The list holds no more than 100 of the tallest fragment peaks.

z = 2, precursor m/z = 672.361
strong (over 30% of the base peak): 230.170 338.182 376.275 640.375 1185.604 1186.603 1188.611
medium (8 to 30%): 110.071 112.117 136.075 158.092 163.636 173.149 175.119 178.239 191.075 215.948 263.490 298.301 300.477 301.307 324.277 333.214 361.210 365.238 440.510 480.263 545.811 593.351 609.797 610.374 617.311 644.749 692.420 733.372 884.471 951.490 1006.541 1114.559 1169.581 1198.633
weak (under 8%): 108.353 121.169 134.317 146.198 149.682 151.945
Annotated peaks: 175.119: y1 | 338.182: y2 | 951.490: y8 | 480.263: b2 | 593.351: b3 | 692.420: b4 | 1006.541: b7 | 158.092: y1-NH3 | 733.372: y6-H2O | 365.238: a1 | 136.075: Imm-Y | 230.170: tag ion
Interpretation: [+229.1629]-YSIVQGEYR
Reliability: near certain
Other contenders: none
PTMs: a TMT 6/10/11-plex tag on the N-terminus | Monoisotopic mass: 1342.7084 Da | Explained intensity: 36% | Bond coverage: 6 of 8 | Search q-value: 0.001 | From protein: Cadherin-5 (CDH5, A0ABI7W430) | Protein positions: 290-298 | Order not shown by the fragments: Q5-E7

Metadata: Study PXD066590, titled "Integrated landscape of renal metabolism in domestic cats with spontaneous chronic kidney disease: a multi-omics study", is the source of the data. The biological material was derived from Felis catus. Conditions of this sample: material: kidney medulla. Proteins were digested with trypsin. What were the spectra measured on? Orbitrap Fusion Lumos.